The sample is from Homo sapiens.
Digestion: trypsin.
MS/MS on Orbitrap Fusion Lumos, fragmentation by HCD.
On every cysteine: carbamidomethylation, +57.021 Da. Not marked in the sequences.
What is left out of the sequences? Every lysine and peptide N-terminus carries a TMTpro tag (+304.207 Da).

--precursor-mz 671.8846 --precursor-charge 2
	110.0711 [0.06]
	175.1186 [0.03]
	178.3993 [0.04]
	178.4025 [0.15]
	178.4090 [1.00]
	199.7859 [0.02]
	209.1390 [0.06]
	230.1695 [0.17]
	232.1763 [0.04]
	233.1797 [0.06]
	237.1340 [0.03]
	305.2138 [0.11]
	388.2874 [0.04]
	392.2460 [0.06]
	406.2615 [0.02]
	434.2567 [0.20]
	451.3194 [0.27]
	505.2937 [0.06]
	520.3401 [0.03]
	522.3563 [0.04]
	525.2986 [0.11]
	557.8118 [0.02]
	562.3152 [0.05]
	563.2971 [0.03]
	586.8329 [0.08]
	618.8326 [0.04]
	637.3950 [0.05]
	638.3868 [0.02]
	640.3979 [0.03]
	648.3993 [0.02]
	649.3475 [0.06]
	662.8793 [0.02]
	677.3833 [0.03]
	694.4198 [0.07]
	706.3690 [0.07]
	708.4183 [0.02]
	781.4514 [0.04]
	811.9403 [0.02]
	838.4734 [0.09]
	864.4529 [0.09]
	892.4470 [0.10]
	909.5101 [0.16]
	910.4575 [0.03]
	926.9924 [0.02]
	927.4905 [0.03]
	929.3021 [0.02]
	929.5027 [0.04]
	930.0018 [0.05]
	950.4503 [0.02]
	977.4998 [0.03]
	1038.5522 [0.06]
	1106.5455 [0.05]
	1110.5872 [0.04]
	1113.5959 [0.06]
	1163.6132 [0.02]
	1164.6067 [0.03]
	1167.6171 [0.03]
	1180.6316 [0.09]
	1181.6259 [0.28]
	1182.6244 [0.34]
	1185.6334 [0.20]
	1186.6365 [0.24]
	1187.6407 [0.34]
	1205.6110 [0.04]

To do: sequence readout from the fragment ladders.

The precursor appears at m/z 671.8846 with charge 2+; its neutral mass is 1341.755 Da.

y ladder (C-terminus first), start = water + proton (19.018):
y1 451.3194: +432.3016 = K(+304.21)
y2 637.3950: +186.0756 = W
y3 694.4198: +57.0248 = G
y4 781.4514: +87.0316 = S
y5 838.4734: +57.0220 = G
y6 909.5101: +71.0367 = A
From the final y ion to the full peptide (MH+): 433.25 = E with the terminal +304.21

Starting from a proton (1.007), the b series reads from the N-terminus:
b1 434.2567: +433.2494 = E with the terminal +304.21
b2 505.2937: +71.0370 = A
b3 562.3152: +57.0215 = G
b4 649.3475: +87.0323 = S
b5 706.3690: +57.0215 = G
b6 892.4470: +186.0780 = W
Going from the last b ion to the whole peptide (MH+ minus water): 432.30 = K(+304.21)

We match the spectrum to EAGSGWK, calculated mass 1341.754 Da.

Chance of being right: 99%
Annotated peaks:
305.2138  whole tag
406.2615  a1+
434.2567  b1+
451.3194  y1+
505.2937  b2+
562.3152  b3+
637.3950  y2+
649.3475  b4+
662.8793  parent-H2O++
694.4198  y3+
706.3690  b5+
781.4514  y4+
838.4734  y5+
864.4529  a6+
892.4470  b6+
909.5101  y6+